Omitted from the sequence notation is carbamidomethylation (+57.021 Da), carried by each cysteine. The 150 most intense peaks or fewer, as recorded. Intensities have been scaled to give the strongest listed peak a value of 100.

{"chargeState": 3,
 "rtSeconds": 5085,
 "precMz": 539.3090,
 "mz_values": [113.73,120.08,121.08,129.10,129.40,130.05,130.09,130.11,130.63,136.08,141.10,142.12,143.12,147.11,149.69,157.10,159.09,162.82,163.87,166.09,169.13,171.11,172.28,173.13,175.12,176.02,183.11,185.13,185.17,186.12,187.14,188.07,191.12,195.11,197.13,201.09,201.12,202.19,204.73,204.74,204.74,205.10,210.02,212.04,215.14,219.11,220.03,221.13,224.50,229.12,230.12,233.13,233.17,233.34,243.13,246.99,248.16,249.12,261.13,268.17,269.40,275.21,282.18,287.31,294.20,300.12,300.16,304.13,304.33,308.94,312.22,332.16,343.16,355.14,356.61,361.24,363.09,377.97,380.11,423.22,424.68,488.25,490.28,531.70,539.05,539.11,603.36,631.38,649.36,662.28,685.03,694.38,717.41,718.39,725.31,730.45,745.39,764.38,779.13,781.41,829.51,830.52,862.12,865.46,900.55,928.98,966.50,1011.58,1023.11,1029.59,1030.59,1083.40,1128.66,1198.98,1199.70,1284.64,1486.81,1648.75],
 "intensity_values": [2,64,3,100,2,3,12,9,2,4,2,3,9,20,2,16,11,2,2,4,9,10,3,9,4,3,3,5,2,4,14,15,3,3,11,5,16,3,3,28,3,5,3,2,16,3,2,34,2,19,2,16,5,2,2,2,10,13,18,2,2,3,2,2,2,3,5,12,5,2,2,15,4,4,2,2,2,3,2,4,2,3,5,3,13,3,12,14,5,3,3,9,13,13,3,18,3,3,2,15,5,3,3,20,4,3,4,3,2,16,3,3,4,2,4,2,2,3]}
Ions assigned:
147.11,y1+
275.21,y2+
631.38,y5+
730.45,y6+
829.51,y7+
900.55,y8+
1029.59,y9+
1128.66,y10+
1199.70,y11+
157.10,b2+
304.13,b3+
488.25,b5+
130.09,y1-NH3+
1011.58,y9-H2O+
129.10,a2+
300.16,internal-AVE
332.16,internal-M(ox)LA
343.16,internal-VEN
830.52,y7+ isotope
1030.59,y9+ isotope
Ranked matches:
#1 GVM(ox)LAVEAVVENLKK, confident
Modifications: oxidation on M3
Formula: C71H126N18O22S
Mass error: +2.3 ppm
Matched intensity: 29%
Bonds covered: 11 of 14
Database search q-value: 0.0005
Stretches of unproven order: G1-V2, E11-L13
Apparently also in the isolation window: TFFAEEISSM(ox)VLTK, charge 3, m/z 540.27; its peaks: y2+ 248.16, b2+ 249.12, y3+ 361.24, y6+ 694.38, b6+ 725.31, y7+ 781.41

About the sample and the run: Enzyme used for proteolysis: trypsin. Acquisition was done on Q Exactive.